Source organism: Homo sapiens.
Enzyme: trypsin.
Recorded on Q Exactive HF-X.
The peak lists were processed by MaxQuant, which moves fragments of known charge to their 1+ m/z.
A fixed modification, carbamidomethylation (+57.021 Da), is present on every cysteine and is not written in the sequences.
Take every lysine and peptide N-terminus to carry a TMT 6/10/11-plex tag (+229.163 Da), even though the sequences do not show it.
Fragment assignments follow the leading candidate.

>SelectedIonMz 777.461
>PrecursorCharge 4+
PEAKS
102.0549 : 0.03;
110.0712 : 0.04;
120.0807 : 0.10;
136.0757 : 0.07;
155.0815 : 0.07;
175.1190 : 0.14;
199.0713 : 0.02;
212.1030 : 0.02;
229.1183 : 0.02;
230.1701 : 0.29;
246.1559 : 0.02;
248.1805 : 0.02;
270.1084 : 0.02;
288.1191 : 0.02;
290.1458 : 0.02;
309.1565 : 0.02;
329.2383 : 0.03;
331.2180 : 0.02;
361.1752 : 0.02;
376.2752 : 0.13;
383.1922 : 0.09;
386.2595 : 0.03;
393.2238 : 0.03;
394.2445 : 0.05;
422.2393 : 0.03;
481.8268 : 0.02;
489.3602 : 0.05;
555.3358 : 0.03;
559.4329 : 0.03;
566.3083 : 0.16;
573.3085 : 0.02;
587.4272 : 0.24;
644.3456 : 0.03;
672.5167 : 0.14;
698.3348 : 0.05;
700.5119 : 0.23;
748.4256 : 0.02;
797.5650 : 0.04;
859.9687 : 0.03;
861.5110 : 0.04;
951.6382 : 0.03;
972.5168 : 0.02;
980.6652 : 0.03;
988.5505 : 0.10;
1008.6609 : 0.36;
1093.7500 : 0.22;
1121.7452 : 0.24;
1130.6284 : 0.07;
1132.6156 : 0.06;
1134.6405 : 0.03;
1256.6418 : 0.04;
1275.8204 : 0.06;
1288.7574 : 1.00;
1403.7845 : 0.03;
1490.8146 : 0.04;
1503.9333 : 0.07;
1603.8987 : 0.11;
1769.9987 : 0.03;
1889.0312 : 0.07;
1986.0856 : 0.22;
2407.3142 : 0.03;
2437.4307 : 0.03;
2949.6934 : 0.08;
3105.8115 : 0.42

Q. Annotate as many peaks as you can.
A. 175.12 is y1 +R, 246.16 is y2 +A, 393.22 is y3 +F, 1288.76 is y9, 1403.78 is y10 +D, 1490.81 is y11 +S, 1603.90 is y12 +L, 859.97 is y13^2 +D, 1889.03 is y15 +GI, 1986.09 is y16 +P, 2407.31 is y21, 587.43 is b1 +K, 700.51 is b2 +L, 797.57 is b3 +P, 951.64 is b5 +PG, 1008.66 is b6 +G, 1121.75 is b7 +I, 1275.82 is b9 +PG, 1503.93 is b11 +ID, 559.43 is a1, 672.52 is a2, 980.67 is a6, 1093.75 is a7, 155.08 is int PG, 212.10 is int PGG, 229.12 is int ID, 309.16 is int PPGG, 383.19 is int PGID, 422.24 is int PPGGI, 102.05 is E immonium, 120.08 is F immonium, 230.17 is whole tag

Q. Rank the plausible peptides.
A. KLPPGGIPGIDLSDPKQLAEFAR, almost certain

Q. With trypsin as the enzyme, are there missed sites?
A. Missed cleavages: 2; C-terminal to K1 and K16.

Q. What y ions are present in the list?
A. y1, y2, y3, y9, y10, y11, y12, y13, y15, y16 and y21.

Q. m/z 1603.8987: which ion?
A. At m/z 1603.8987: y12, corresponding to the last 12 residues (LSDPKQLAEFAR), charge 1+.

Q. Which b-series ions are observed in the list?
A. b1, b2, b3, b5, b6, b7, b9 and b11.